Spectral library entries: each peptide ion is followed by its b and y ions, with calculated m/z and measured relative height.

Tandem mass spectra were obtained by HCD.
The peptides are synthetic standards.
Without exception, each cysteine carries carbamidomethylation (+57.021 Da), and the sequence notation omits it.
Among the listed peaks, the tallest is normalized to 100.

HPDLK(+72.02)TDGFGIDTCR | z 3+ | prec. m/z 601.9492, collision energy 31
175.1190=47 [y1] | 235.1190=11 [b2] | 350.1459=10 [b3]
382.7005=4 [b6++] | 434.7027=7 [y7++] | 436.1973=1 [y3]
440.2140=44 [b7++] | 463.2134=3 [y8++] | 463.2299=17 [b4]
468.7247=3 [b8++] | 542.2589=4 [b9++] | 627.3117=9 [b11++]
663.3461=28 [b5] | 721.3298=31 [y6] | 764.3937=16 [b6]
879.4207=100 [b7] | 925.4196=8 [y8] | 936.4421=30 [b8]
1083.5105=1 [b9] | 1140.5320=15 [b10]

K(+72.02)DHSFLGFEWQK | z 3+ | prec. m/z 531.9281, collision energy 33
147.1128=33 [y1] | 270.6243=4 [b4++] | 275.1714=30 [y2]
316.1503=11 [b2] | 453.2092=30 [b3] | 461.2507=65 [y3]
540.2413=53 [b4] | 590.2933=52 [y4] | 660.3064=8 [b10++]
687.3097=99 [b5] | 737.3617=24 [y5] | 794.3832=100 [y6]
800.3937=15 [b6] | 857.4152=45 [b7] | 907.4672=13 [y7]
1004.4836=8 [b8] | 1133.5262=10 [b9]

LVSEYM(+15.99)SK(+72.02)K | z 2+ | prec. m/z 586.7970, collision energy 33
147.1128=28 [y1] | 213.1598=54 [b2] | 434.2609=29 [y3]
873.4022=26 [y6] | 960.4343=100 [y7]